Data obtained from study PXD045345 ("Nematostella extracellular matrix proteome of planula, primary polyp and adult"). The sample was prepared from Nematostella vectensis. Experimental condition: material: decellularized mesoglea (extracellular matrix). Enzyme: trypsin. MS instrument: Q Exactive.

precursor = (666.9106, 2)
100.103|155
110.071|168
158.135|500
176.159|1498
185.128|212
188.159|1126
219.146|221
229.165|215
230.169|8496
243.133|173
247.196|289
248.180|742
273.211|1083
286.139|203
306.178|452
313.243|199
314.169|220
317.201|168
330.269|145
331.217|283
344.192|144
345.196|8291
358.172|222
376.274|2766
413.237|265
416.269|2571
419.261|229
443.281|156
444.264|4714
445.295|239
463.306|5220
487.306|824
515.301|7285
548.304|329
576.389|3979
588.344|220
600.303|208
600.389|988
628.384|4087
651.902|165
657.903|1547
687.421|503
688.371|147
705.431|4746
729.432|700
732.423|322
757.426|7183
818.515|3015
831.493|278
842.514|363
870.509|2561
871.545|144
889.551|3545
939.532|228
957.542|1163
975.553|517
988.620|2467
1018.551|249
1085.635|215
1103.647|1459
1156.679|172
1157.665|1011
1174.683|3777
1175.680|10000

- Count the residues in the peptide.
  Peptide length = 8 residues.

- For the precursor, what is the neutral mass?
  Neutral mass: 1331.807 Da; formula: (m/z − 1.00728) × 2.

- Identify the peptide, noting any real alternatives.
  [TMT6plex]-DVAIEISK[TMT6plex]
Confidence: 0.99

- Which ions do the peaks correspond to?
  185.128 internal-AI
230.169 cleaved tag
243.133 internal-IE
314.169 internal-AIE
317.201 a1
345.196 b1
376.274 y1
413.237 internal-VAIE
416.269 a2
444.264 b2
445.295 y2-18
463.306 y2
487.306 a3
515.301 b3
576.389 y3
600.389 a4
628.384 b4
657.903 precursor-18^2
687.421 y4-18
705.431 y4
729.432 a5
757.426 b5
818.515 y5
842.514 a6
870.509 b6
871.545 y6-18
889.551 y6
939.532 b7-18
957.542 b7
988.620 y7

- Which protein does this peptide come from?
  Mannosylglycerate hydrolase MGH1-like glycoside hydrolase domain-containing protein (NEMVEDRAFT_v1g208515, A7S8Q7), residues 841 to 848.

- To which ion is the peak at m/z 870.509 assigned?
  That's b6 at m/z 870.509, in other words the first 6 residues (DVAIEI), charge 1+.

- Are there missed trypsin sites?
  Missed cleavages: none.